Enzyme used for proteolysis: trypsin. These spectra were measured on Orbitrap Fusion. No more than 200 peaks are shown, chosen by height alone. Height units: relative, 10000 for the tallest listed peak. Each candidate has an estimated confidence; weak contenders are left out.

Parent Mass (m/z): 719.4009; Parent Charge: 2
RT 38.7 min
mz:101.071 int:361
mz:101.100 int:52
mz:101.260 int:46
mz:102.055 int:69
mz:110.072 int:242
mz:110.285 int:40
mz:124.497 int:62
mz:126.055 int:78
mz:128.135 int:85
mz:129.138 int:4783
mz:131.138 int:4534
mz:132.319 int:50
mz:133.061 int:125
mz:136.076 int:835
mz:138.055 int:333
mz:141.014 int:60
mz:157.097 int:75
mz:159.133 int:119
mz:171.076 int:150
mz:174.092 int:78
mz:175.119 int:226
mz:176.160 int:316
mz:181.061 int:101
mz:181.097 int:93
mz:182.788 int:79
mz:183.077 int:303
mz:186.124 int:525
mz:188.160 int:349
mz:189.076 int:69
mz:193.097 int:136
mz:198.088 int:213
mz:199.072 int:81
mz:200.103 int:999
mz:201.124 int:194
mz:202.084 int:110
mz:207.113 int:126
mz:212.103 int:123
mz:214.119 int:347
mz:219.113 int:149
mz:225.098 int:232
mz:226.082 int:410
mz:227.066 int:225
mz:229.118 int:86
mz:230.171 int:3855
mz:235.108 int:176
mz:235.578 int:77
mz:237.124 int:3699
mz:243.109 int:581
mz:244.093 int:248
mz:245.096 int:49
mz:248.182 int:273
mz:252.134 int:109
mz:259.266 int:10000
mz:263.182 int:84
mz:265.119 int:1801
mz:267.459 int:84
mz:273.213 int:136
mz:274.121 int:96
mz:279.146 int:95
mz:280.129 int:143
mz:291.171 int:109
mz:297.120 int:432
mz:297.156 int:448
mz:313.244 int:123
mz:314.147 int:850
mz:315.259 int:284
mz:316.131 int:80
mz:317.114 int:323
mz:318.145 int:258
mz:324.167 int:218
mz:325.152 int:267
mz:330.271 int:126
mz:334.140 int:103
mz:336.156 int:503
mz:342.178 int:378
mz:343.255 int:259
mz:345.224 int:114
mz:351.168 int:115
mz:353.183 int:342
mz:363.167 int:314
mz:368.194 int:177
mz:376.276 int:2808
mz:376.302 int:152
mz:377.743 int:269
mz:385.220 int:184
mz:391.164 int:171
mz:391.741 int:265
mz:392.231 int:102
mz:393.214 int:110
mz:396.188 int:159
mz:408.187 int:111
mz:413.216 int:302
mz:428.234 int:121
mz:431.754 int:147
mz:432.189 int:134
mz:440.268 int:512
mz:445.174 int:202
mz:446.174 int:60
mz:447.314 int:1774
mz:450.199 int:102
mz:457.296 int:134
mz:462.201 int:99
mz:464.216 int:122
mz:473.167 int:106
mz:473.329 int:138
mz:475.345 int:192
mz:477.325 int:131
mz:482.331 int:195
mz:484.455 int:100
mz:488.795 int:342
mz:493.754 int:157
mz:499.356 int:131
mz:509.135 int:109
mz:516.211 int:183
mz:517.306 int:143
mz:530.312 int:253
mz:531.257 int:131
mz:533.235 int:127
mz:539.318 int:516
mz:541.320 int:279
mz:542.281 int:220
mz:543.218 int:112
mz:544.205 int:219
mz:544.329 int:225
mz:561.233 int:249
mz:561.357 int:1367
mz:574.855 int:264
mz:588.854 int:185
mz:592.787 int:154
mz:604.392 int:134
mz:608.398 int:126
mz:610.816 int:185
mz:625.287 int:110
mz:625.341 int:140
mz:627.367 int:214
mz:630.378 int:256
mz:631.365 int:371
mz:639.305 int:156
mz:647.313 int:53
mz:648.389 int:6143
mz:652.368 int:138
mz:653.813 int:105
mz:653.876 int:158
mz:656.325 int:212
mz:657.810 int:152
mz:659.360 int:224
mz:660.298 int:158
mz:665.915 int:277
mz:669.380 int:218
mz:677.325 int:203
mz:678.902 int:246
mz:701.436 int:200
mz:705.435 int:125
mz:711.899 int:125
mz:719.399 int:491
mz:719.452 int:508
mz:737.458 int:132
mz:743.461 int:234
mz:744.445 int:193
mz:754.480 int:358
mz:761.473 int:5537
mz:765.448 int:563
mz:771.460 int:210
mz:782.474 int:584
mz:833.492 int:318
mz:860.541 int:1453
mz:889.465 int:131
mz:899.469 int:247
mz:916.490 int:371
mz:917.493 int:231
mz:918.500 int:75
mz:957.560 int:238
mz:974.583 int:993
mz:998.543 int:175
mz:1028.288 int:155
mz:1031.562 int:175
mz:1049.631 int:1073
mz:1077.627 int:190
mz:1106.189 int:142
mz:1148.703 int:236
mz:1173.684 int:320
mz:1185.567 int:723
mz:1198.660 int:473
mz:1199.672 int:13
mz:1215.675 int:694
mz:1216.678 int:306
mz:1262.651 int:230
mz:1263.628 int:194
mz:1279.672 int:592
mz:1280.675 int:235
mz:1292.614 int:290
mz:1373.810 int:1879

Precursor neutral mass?
First m/z − 1.00728, then × 2: 1436.787 Da.

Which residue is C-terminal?
It is lysine (K).

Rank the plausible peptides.
1. TYAQNVISNAK[+229.1629] (confidence 0.99)

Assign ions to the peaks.
648.389 (y(4)) | 761.473 (y(5)) | 129.138 (tag reporter) | 131.138 (tag reporter) | 230.171 (cleaved tag) | 237.124 (a(2)) | 376.276 (y(1)) | 265.119 (b(2)) | 447.314 (y(2)) | 860.541 (y(6)) | 561.357 (y(3)) | 200.103 (int(AQ)) | 974.583 (y(7)) | 314.147 (int(AQN)) | 136.076 (imm Y) | 243.109 (int(QN)) | 186.124 (int(NV-CO)) | 336.156 (b(3)) | 719.399 (prec^2) | 342.178 (int(QNV)) | 631.365 (y(4)-NH3) | 101.071 (imm Q) | 214.119 (int(NV)) | 1173.684 (y(9)) | 363.167 (int(YAQ)) | 413.216 (int(AQNV)) | 318.145 (b(3)-H2O) | 630.378 (y(4)-H2O) | 561.233 (b(5)-NH3) | 957.560 (y(7)-NH3) | 743.461 (y(5)-H2O) | 544.329 (y(3)-NH3) | 677.325 (b(6)) | 201.124 (int(IS)) | 744.445 (y(5)-NH3) | 235.108 (int(YA)) | 660.298 (b(6)-NH3) | 207.113 (int(YA-CO)) | 464.216 (b(4)) | 202.084 (int(SN)) | 128.135 (tag reporter)

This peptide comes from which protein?
Serine hydroxymethyltransferase (glyA, P39148), residues 280 to 290.

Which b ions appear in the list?
b2, b3, b4 and b6.